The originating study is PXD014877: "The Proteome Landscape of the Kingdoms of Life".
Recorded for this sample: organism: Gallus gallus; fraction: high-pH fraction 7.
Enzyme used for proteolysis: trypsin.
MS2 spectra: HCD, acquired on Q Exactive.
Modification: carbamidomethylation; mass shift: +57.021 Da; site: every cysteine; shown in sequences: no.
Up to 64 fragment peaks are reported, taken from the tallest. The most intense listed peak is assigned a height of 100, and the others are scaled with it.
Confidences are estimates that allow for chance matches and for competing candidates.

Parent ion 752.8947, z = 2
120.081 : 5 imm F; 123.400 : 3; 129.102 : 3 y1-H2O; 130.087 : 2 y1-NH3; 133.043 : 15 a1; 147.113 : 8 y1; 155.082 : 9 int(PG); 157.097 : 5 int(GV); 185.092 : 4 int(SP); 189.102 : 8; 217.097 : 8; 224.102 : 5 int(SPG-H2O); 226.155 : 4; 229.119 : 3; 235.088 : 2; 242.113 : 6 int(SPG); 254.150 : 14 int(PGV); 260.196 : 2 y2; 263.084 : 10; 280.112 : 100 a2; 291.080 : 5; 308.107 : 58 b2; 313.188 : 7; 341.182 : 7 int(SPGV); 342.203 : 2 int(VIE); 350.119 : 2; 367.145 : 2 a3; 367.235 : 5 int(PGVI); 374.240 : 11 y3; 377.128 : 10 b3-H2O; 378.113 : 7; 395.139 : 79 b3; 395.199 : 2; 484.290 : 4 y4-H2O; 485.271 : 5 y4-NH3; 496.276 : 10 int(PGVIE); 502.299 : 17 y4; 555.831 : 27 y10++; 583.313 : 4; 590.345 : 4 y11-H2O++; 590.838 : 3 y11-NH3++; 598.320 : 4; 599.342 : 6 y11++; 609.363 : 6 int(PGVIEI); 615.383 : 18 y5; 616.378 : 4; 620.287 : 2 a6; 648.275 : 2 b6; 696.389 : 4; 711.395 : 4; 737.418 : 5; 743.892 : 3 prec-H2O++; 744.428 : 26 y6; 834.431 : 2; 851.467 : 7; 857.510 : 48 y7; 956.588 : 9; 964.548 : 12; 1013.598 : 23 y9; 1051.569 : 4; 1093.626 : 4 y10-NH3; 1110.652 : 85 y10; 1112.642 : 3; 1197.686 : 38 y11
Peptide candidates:
1. CFSPGVIEIQNIK, probability 99%
Modifications: only the fixed ones
Calculated mass: 1503.7756 Da
Precursor mass error: -0.5 ppm
Share of listed intensity explained: 85%
Bond coverage: 10 of 12
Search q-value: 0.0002
Measured neutral mass: 1503.775 Da
Order taken from the database: C1-F2, G5-V6